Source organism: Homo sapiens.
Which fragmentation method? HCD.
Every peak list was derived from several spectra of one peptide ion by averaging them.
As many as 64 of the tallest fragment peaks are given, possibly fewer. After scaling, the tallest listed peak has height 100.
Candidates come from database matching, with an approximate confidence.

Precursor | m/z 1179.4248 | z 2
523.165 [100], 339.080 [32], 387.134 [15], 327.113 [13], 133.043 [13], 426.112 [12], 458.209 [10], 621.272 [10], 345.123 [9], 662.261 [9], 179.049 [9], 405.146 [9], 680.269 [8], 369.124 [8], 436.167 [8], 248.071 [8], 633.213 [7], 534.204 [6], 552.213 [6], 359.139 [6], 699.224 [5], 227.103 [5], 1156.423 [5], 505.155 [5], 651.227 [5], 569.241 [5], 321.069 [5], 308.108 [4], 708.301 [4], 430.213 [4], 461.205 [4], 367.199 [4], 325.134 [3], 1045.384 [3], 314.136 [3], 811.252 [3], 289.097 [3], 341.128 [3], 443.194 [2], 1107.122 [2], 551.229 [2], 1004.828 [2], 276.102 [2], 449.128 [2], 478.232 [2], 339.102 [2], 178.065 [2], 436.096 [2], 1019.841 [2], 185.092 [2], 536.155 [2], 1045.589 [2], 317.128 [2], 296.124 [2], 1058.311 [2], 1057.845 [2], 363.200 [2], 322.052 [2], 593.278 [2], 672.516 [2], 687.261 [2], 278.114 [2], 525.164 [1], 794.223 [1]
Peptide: [Acetyl]-TTC[Carbamidomethyl]FQPTC[Carbamidomethyl]VYSC[Carbamidomethyl]C[Carbamidomethyl]QPSC[Carbamidomethyl]C[Carbamidomethyl]
Certainty: 0.99
Next best: none
Elemental formula: C93H140N26O34S6 | Calculated mass: 2356.8350 Da | Cleavages seen: 10 of 17 | From protein: Keratin-associated protein 9-3 (KRTAP9-3, Q9BYQ3) | Location: 142-159 | Stretches of unproven order: T1-C3, P6-Y10, S11-C12
Identified fragments:
523.165 [100] <y4>, 339.080 [32] <y2>, 387.134 [15] <b3-H2O>, 327.113 [13] <int PSC[Carbamidomethyl]-H2O>, 133.043 [13] <C(cam) immonium>, 426.112 [12] <y3>, 458.209 [10] <int PTC[Carbamidomethyl]V>, 621.272 [10] <int PTC[Carbamidomethyl]VY>, 345.123 [9] <int PSC[Carbamidomethyl]>, 662.261 [9] <b5-H2O>, 179.049 [9] <y1>, 405.146 [9] <b3>, 680.269 [8] <b5>, 369.124 [8] <?>, 436.167 [8] <int C[Carbamidomethyl]FQ>, 248.071 [8] <int SC[Carbamidomethyl]>, 633.213 [7] <y5-H2O>, 534.204 [6] <b4-H2O>, 552.213 [6] <b4>, 359.139 [6] <int PTC[Carbamidomethyl]>, 699.224 [5] <?>, 227.103 [5] <b2-H2O>, 1156.423 [5] <?>, 505.155 [5] <y4-H2O>, 651.227 [5] <y5>, 569.241 [5] <?>, 321.069 [5] <y2-H2O>, 308.108 [4] <int C[Carbamidomethyl]F>, 708.301 [4] <int PTC[Carbamidomethyl]VYS>, 430.213 [4] <?>, 461.205 [4] <?>, 367.199 [4] <?>, 325.134 [3] <?>, 1045.384 [3] <?>, 314.136 [3] <?>, 811.252 [3] <y6>, 289.097 [3] <int C[Carbamidomethyl]Q>, 341.128 [3] <int PTC[Carbamidomethyl]-H2O>, 443.194 [2] <?>, 1107.122 [2] <?>, 551.229 [2] <?>, 1004.828 [2] <?>, 276.102 [2] <?>, 449.128 [2] <int C[Carbamidomethyl]C[Carbamidomethyl]Q>, 478.232 [2] <?>, 339.102 [2] <?>, 178.065 [2] <?>, 436.096 [2] <?>, 1019.841 [2] <?>, 185.092 [2] <int PS>, 536.155 [2] <int SC[Carbamidomethyl]C[Carbamidomethyl]Q>, 1045.589 [2] <?>, 317.128 [2] <?>, 296.124 [2] <?>, 1058.311 [2] <y8>, 1057.845 [2] <?>, 363.200 [2] <?>, 322.052 [2] <?>, 593.278 [2] <?>, 672.516 [2] <?>, 687.261 [2] <?>, 278.114 [2] <?>, 525.164 [1] <?>, 794.223 [1] <y6-NH3>